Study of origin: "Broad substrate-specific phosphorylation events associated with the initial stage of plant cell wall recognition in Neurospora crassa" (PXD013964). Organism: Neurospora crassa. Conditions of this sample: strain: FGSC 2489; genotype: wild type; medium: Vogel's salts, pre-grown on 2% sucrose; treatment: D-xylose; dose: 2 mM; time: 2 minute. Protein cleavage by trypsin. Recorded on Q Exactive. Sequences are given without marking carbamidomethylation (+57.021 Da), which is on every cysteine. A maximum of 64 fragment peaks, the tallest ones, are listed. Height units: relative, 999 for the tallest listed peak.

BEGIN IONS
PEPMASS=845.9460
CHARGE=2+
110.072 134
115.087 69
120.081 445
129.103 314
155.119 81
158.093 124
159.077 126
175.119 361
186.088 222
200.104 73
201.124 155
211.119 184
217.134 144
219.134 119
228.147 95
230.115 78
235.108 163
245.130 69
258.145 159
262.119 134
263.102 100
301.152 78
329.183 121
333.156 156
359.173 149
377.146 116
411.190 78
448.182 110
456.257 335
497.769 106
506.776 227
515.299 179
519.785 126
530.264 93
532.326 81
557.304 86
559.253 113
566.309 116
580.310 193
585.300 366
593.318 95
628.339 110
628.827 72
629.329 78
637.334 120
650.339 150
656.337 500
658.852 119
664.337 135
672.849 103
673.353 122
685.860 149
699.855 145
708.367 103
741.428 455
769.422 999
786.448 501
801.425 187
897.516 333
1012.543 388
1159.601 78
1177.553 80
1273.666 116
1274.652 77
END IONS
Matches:
1. ARVEEALKDFNAAGTV (confidence 0.99)
PTMs: none; Elemental formula: C73H119N21O25; Bond coverage: 12 of 15; Protein: Fructose-bisphosphate aldolase (fba, P53444); Residues the ladder does not order: A1-R2, V3-E4, T15-V16
Ions assigned: 120.081 is imm(F) | 158.093 is internal-NA-28 | 159.077 is internal-GT | 186.088 is internal-NA | 200.104 is internal-AAG | 201.124 is y2-18 | 211.119 is b2-17 | 219.134 is y2 | 228.147 is b2 | 230.115 is internal-AGT | 235.108 is internal-DF-28 | 258.145 is y3-18 | 262.119 is internal-FN | 263.102 is internal-DF | 301.152 is internal-AAGT | 329.183 is y4-18 | 333.156 is internal-FNA | 377.146 is internal-DFN | 448.182 is internal-DFNA | 456.257 is b4 | 497.769 is b9-18^2 | 506.776 is b9^2 | 557.304 is a5 | 580.310 is b10^2 | 585.300 is b5 | 628.339 is a6 | 637.334 is b11^2 | 656.337 is b6 | 664.337 is b12-17^2 | 672.849 is b12^2 | 673.353 is b12^2 M+1 | 699.855 is b13-17^2 | 708.367 is b13^2 | 741.428 is a7 | 769.422 is b7 | 801.425 is y15-18^2 | 897.516 is b8 | 1012.543 is b9 | 1273.666 is b11